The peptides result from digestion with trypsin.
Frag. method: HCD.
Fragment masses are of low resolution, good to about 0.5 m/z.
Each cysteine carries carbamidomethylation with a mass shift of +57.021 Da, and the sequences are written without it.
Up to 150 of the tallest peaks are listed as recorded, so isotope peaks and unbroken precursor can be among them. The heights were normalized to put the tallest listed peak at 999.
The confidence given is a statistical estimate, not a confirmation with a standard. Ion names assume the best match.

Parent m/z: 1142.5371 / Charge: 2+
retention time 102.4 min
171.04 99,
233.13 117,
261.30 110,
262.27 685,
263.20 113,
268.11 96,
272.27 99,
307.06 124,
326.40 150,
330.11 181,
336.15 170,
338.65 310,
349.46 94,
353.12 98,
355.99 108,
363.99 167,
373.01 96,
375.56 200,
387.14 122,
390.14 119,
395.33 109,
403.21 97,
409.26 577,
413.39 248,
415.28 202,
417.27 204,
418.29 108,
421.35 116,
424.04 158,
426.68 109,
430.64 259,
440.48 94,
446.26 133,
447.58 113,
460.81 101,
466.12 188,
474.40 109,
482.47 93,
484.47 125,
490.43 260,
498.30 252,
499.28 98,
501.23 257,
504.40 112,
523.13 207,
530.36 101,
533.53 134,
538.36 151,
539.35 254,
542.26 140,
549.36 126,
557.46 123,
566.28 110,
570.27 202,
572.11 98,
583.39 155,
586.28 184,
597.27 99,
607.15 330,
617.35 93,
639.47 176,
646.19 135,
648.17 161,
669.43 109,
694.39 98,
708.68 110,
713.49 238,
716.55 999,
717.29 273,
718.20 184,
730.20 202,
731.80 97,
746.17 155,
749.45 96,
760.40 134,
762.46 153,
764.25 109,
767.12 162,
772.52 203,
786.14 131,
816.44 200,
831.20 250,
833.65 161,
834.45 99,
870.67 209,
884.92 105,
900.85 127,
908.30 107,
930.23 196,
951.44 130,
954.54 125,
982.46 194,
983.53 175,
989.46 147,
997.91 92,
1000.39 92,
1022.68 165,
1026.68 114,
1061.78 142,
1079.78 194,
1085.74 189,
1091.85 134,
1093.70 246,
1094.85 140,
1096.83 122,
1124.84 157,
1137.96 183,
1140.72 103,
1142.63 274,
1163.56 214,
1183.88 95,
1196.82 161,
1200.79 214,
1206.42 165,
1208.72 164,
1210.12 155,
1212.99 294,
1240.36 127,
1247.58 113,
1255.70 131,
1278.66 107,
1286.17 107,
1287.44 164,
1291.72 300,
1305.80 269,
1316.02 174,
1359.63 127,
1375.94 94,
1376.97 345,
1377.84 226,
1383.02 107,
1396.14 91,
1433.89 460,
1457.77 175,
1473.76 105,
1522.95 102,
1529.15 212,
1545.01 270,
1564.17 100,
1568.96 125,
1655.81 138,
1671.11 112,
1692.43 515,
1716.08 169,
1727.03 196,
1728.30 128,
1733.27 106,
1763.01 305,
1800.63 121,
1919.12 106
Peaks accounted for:
y4	490.43
y6	716.55
y9	1093.70
y10	1208.72
y12	1376.97
y13	1433.89
y16	1763.01
b2	262.27
b3	409.26
b4-H2O	504.40
y9+i	1094.85
y12+i	1377.84
Interpretation: FNFLAEEGPAN[Deamidated]DYVPELTEK, about even
Measured neutral mass: 2283.060 Da